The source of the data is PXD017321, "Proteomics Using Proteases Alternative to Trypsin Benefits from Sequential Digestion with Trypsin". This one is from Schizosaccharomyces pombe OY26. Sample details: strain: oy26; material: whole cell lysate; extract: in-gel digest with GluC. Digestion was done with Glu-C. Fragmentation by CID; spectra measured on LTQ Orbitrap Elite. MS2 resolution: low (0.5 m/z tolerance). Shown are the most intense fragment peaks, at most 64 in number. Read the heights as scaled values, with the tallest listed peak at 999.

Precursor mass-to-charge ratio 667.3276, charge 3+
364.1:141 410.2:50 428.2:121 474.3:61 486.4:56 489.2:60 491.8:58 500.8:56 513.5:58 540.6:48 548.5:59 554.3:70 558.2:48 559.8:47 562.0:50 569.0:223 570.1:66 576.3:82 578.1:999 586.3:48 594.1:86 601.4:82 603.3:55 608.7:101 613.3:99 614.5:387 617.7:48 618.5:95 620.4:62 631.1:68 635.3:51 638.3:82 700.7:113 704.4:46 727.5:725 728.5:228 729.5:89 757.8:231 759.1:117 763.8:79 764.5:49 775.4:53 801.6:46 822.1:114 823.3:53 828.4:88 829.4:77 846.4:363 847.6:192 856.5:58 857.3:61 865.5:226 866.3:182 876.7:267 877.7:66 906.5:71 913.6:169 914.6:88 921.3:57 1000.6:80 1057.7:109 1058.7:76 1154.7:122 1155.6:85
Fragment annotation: y4 at 474.3, y6 at 727.5, y7 at 856.5, y8 at 913.6, y10 at 1057.7, y11 at 1154.7, y11(2+) at 578.1, y14(2+) at 700.7, y15(2+) at 757.8, y16(2+) at 822.1, y17(2+) at 865.5, b5 at 486.4, b6 at 601.4, b8 at 775.4, b9 at 846.4, b18(2+) at 876.7, b19(3+) at 618.5, y11-18(2+) at 569.0, b9-18 at 828.4, y12(2+) or y5-17 at 613.3, y9 or b11 at 1000.6, y6 M+1 at 728.5, b9 M+1 at 847.6, y8 M+1 at 914.6, y10 M+1 at 1058.7, y11 M+1 at 1155.6
Leading candidate: AAQSKDSSAPGSGEPRPKTE (confident)
Theoretical neutral mass: 1998.9607 Da | Error: +0.2 ppm | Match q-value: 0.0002 | Protein match: Valine--tRNA ligase (vas2, O75005) | Location: 8-27 | Organism: Schizosaccharomyces pombe | Stretches of unproven order: A1-Q3, G11-S12, P15-R16, P17-K18